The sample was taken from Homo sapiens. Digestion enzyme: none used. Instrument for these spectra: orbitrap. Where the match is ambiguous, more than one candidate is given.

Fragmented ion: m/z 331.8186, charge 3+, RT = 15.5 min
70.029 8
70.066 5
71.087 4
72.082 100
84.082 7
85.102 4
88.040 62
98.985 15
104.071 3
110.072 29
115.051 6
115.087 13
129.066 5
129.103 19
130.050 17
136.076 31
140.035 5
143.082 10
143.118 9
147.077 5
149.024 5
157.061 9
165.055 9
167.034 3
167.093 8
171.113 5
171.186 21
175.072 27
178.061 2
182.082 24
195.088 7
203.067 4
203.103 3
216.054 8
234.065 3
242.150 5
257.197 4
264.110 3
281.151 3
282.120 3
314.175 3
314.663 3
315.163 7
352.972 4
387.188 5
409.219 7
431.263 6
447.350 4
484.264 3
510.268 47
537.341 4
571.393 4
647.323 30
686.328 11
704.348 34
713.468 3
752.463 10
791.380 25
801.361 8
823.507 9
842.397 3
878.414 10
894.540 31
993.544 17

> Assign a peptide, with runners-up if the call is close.
DSSGHTRAY (prob. 99%)

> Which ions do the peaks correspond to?
88.040: a1+
510.268: y4+
704.348: y6+
136.076: immonium Y
647.323: y5+
110.072: immonium H
175.072: a2+
791.380: y7+
182.082: y1+
878.414: y8+
167.093: int(GH-CO)
195.088: int(GH)
315.163: y5-H2O++
409.219: y3+
387.188: y7-H2O++
203.067: b2+
282.120: int(SGH)
264.110: int(SGH-H2O)

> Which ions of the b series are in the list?
b2.

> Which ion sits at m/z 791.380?
Ion: y7+. m/z: 791.380. Corresponds to the last 7 residues (SGHTRAY), charge 1+.